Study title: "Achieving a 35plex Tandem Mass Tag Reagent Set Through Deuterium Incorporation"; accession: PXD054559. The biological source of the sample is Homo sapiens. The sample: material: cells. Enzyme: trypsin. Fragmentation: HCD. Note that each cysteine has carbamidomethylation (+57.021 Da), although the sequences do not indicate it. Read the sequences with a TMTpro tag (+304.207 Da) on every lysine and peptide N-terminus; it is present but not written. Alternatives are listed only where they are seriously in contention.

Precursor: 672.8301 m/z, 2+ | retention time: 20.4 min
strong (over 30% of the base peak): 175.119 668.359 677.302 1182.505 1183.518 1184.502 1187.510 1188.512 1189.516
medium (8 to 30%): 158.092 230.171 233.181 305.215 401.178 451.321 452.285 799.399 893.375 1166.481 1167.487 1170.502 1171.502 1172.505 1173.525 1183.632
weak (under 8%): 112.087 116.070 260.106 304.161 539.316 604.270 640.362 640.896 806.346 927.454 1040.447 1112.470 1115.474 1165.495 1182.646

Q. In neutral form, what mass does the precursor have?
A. 1343.646 Da, which is the difference m/z − 1.00728 multiplied by 2.

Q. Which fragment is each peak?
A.
- 175.119: y1 +R
- 304.161: y2 +E
- 677.302: y5 +MQN
- 806.346: y6 +E
- 893.375: y7 +S
- 452.285: b1 +F
- 539.316: b2 +S
- 668.359: b3 +E
- 799.399: b4 +M
- 927.454: b5 +Q
- 158.092: y1-17
- 401.178: y3-17
- 640.362: a3
- 112.087: imm. R-17
- 305.215: whole tag

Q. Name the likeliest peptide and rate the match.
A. FSEMQNER 99%